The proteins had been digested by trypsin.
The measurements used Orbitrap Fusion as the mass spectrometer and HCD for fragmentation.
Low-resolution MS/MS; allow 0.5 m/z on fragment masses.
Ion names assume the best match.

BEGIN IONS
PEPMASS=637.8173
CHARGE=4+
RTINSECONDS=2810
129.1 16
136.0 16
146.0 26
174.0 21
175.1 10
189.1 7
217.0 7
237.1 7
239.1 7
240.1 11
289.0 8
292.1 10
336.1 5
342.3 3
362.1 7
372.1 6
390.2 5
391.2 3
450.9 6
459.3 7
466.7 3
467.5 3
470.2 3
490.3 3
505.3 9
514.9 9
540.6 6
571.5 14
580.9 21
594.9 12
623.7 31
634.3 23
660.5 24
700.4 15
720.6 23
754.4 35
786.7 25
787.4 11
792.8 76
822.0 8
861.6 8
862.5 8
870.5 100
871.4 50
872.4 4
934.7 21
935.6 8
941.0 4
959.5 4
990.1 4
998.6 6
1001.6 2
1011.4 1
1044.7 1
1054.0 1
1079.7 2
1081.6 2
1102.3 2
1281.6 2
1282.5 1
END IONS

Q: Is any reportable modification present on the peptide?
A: Affirmative: acetylation on the N-terminus.

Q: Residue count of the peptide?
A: The peptide is 21 residues long.

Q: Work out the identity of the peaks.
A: 459.3 [y4], 450.9 [y8(2+)], 514.9 [y9(2+) +Q], 571.5 [y10(2+) +L], 505.3 [y13(3+) +DKE], 822.0 [y14(2+) +E], 870.5 [y15(2+) +P], 580.9 [y15(3+)], 934.7 [y16(2+) +K], 623.7 [y16(3+)], 998.6 [y17(2+) +Q], 720.6 [y18(3+) +Y], 792.8 [y20(3+) +DT], 174.0 [b1 +[Acetyl]-M], 390.2 [b3 +DT], 342.3 [y3-H2O], 861.6 [y15-H2O(2+)], 372.1 [b3-H2O], 146.0 [a1], 362.1 [a3], 754.4 [y19(3+) or b19(3+)], 136.0 [Imm-Y]

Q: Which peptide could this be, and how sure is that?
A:
1. [Acetyl]-MDTYQKPEDKELQGLRDVANR: 99%

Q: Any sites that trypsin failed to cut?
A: The count is 2, after K10 and R16.